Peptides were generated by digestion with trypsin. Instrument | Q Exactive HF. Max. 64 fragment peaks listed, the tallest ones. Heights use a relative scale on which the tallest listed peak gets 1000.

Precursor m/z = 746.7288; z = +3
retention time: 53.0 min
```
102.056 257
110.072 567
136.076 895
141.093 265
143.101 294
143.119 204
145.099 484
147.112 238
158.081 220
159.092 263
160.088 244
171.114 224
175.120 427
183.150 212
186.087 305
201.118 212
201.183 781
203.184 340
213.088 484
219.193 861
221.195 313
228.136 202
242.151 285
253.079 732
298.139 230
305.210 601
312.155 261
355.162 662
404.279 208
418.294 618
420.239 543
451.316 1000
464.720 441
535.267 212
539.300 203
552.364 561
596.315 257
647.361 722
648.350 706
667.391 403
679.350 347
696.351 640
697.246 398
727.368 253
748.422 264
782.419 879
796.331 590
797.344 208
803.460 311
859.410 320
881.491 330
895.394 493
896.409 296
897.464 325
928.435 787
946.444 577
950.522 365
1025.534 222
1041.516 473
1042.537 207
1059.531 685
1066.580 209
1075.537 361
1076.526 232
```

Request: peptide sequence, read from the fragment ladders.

The neutral mass is 2237.165 Da for the 3+ precursor at m/z 746.7288.

The y series goes from the C-terminus, and its starting value is water plus a proton (19.018):
y1 451.316: +432.298 = K(+304.21)
y2 552.364: +101.048 = T
y3 667.391: +115.027 = D
y4 782.419: +115.028 = D
y5 881.491: +99.072 = V
y7 1066.580: +185.089 = maybe A + N, or G + Q; order not shown
Step from the last y ion to MH+: 1171.59 = an unread stretch

With a proton (1.007) as the starting point, the b ladder from the N-terminus reads:
b1 420.239: +419.232 = D with the terminal +304.21
b3 696.351: +276.112 = maybe E + F; order not shown
b4 859.410: +163.059 = Y
b5 946.444: +87.034 = S
b6 1059.531: +113.087 = L/I

b 1059.531 plus y 1066.580 differs from the neutral mass plus two protons by 113.07 = L/I

That gives (itraq8)-D<276.112>YSLL<185.089>VDDTK(itraq8); these steps do not settle the rest. L is written for L/I.

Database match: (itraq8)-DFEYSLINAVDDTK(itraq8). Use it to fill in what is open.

FE accounts for the 276.112 gap (calc. 276.111).
NA accounts for the 185.089 gap (calc. 185.080).
Its calculated mass is 2237.168 Da, and the precursor gives 2237.165.

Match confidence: 99%
Assignments: 102.056 [Imm-E], 136.076 [Imm-Y], 305.210 [intact tag], 420.239 [b1], 451.316 [y1], 552.364 [y2], 667.391 [y3], 696.351 [b3], 782.419 [y4], 859.410 [b4], 881.491 [y5], 928.435 [b5-H2O], 946.444 [b5], 1041.516 [b6-H2O], 1059.531 [b6], 1066.580 [y7]